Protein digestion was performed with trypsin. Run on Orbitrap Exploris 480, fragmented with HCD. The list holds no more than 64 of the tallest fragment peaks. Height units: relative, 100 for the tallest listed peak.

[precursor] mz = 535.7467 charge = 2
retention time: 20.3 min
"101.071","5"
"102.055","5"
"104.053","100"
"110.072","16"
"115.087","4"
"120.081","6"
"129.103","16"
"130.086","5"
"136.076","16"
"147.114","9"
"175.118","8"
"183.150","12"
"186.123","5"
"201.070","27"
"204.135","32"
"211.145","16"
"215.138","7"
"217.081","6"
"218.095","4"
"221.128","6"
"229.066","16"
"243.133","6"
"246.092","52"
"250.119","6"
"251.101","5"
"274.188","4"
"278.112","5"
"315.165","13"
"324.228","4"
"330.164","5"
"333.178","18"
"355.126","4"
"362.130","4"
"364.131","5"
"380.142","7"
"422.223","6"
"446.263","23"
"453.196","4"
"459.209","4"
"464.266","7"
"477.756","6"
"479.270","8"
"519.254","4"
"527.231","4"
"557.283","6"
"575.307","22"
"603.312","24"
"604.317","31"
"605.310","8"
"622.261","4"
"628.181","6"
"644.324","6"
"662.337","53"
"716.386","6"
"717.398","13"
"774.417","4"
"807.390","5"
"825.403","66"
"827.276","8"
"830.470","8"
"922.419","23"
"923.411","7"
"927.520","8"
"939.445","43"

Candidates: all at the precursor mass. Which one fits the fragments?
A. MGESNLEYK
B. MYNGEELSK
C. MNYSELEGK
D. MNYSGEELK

(C)
b and y ions matched to peaks: 2 for A, 4 for B, 9 for C and 6 for D.

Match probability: 0.99
Labelled peaks: {"M immonium": 104.05, "y7": 825.40, "y6": 662.34, "b2": 246.09, "y8": 939.45, "y2": 204.14, "y4": 446.26, "y8-NH3": 922.42, "y5": 575.31, "y3": 333.18, "b2-NH3": 229.07, "y1-H2O": 129.10, "Y immonium": 136.08, "y3-H2O": 315.17, "y1": 147.11, "internal EL-CO": 215.14, "internal SE": 217.08, "y6-H2O": 644.32, "internal EL": 243.13, "y7-H2O": 807.39, "y2-H2O": 186.12, "y1-NH3": 130.09, "E immonium": 102.06, "a2": 218.10, "p-NH3^2+": 527.23, "internal SELE": 459.21}